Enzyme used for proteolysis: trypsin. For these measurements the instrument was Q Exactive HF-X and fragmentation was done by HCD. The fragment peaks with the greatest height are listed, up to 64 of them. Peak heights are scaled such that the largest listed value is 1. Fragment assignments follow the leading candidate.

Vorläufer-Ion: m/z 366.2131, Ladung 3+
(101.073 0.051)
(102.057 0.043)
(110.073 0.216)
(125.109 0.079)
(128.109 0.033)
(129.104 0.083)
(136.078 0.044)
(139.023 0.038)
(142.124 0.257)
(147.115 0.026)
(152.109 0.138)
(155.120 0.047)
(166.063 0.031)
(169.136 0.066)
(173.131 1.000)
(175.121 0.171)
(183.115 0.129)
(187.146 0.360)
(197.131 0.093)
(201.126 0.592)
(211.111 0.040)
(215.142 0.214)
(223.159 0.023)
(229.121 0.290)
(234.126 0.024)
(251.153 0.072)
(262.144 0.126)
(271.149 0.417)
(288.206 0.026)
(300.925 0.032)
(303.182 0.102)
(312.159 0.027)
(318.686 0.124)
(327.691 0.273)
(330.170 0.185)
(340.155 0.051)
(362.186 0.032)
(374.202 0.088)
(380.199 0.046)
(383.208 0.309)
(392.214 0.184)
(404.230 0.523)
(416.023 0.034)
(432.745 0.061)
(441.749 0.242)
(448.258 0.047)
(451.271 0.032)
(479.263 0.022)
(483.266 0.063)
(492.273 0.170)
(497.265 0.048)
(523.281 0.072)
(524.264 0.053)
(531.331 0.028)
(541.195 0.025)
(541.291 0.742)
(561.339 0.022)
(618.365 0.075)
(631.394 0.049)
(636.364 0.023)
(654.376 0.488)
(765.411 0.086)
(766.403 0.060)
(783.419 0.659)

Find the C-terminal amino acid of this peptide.
Residue: arginine (R).

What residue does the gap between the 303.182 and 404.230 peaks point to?
They sit 101.048 apart, and that matches threonine (T) (residue mass 101.048).

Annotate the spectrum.
175.121 y1, 303.182 y2, 404.230 y3, 541.291 y4, 271.149 y4^2, 654.376 y5, 327.691 y5^2, 783.419 y6, 392.214 y6^2, 441.749 y7^2, 492.273 y8^2, 215.142 b2, 523.281 y4-18, 524.264 y4-17, 262.144 y4-18^2, 636.364 y5-18, 318.686 y5-18^2, 765.411 y6-18, 383.208 y6-18^2, 432.745 y7-18^2, 483.266 y8-18^2, 197.131 b2-18, 187.146 a2, 173.131 TV-28 internal, 183.115 TV-18 internal, 201.126 TV internal, 211.111 VE-18 internal, 223.159 IH-28 internal, 229.121 VE internal, 251.153 IH internal, 312.159 TVE-18 internal, 330.170 TVE internal, 362.186 EIH-18 internal, 380.199 EIH internal, 101.073 imm. Q, 102.057 imm. E, 110.073 imm. H

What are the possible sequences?
LTVEIHTQR
Match confidence: 99%
Not ruled out: none in contention

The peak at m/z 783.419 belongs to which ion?
m/z 783.419, ion y6, the last 6 residues (EIHTQR), charge 1+.